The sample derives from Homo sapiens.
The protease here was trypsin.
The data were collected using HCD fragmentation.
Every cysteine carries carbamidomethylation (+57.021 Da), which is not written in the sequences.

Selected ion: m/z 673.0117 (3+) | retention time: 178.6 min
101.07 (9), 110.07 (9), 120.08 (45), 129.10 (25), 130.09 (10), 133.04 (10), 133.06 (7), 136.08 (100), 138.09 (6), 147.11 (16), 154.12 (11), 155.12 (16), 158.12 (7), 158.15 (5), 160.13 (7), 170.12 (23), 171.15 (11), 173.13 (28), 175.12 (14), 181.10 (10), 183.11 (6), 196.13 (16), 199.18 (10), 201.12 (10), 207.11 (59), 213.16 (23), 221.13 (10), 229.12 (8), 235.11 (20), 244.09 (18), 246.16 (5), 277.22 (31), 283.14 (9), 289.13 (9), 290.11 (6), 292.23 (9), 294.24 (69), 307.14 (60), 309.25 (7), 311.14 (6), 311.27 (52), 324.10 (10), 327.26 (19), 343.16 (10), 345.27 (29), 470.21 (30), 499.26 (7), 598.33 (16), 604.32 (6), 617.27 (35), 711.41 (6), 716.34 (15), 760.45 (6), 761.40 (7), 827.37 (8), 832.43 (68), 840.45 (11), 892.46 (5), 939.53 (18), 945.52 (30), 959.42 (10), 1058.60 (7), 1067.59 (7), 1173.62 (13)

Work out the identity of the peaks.
  147.11 y1 +K
  307.14 y2 +C
  470.21 y3 +Y
  617.27 y4 +F
  716.34 y5 +V
  235.11 b2 +AY
  604.32 b5 +VNR
  832.43 b7 +LD
  945.52 b8 +L
  1058.60 b9 +L
  1173.62 b10 +D
  129.10 y1-H2O
  130.09 y1-NH3
  289.13 y2-H2O
  290.11 y2-NH3
  827.37 y6-NH3
  207.11 a2
  201.12 int LD-CO
  229.12 int LD
  244.09 int DQ
  283.14 int FY-CO
  311.14 int FY
  324.10 int YC
  343.16 int DQV
  499.26 int NRLD
  101.07 imm. Q
  120.08 imm. F
  133.04 imm. C(cam)
  136.08 imm. Y

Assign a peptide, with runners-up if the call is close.
  AYVNRLDLLDQVFYCK: 99%

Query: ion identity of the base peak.
m/z 136.08 is imm. Y: the immonium ion of tyrosine.